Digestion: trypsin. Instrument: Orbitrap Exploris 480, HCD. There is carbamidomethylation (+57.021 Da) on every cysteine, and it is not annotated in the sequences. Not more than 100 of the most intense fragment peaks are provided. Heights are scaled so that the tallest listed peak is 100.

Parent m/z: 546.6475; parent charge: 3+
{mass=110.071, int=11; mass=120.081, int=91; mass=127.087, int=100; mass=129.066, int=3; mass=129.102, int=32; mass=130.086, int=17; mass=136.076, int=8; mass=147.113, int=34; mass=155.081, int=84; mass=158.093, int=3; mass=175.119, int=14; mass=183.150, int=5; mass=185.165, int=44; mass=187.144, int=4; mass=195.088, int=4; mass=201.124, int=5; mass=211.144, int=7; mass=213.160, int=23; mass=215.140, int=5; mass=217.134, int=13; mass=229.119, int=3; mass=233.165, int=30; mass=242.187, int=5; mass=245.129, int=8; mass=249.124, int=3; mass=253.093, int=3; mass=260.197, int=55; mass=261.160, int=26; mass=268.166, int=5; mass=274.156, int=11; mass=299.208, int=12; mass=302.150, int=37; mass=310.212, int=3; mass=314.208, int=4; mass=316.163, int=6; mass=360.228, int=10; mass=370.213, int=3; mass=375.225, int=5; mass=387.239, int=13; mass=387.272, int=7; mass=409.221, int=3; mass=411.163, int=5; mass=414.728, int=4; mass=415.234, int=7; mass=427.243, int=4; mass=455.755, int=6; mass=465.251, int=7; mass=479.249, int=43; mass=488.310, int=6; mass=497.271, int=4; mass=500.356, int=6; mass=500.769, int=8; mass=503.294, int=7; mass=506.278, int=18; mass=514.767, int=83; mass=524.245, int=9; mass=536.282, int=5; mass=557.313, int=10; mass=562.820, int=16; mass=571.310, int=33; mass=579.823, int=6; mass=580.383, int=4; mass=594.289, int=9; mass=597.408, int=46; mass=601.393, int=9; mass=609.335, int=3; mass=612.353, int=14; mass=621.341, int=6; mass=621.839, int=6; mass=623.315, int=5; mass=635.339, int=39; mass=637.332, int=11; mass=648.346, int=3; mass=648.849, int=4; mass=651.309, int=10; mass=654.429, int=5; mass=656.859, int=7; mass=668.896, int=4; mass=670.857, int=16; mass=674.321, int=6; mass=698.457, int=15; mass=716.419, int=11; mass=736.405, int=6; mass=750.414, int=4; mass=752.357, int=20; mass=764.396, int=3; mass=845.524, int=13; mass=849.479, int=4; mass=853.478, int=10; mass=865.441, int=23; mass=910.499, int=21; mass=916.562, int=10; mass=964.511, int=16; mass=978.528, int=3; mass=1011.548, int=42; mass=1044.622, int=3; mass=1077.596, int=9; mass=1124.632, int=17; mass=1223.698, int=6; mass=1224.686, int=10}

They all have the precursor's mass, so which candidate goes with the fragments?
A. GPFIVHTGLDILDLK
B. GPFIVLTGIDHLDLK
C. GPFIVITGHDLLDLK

It is C, GPFIVITGHDLLDLK.

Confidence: 99%
Fragment assignments: 110.071 Imm-H, 120.081 Imm-F, 127.087 a2, 129.102 y1-H2O, 130.086 y1-NH3, 147.113 y1, 155.081 b2, 185.165 IV-CO internal, 187.144 IT-CO internal, 195.088 GH internal, 201.124 DL-CO internal, 213.160 IV internal, 215.140 IT internal, 217.134 PF-CO internal, 229.119 DL internal, 233.165 FI-CO internal, 242.187 y2-H2O, 245.129 PF internal, 253.093 HD internal, 260.197 y2, 261.160 FI internal, 274.156 a3, 302.150 b3, 314.208 VIT internal, 360.228 FIV internal, 375.225 y3, 387.239 a4, 409.221 ITGH internal, 411.163 TGHD internal, 415.234 b4, 427.243 y7²⁺, 455.755 y8²⁺, 488.310 y4, 497.271 y9-H2O²⁺, 506.278 y9²⁺, 562.820 y10²⁺, 601.393 y5, 612.353 y11²⁺, 668.896 y12²⁺, 716.419 y6, 853.478 y7, 910.499 y8, 1011.548 y9, 1124.632 y10, 1223.698 y11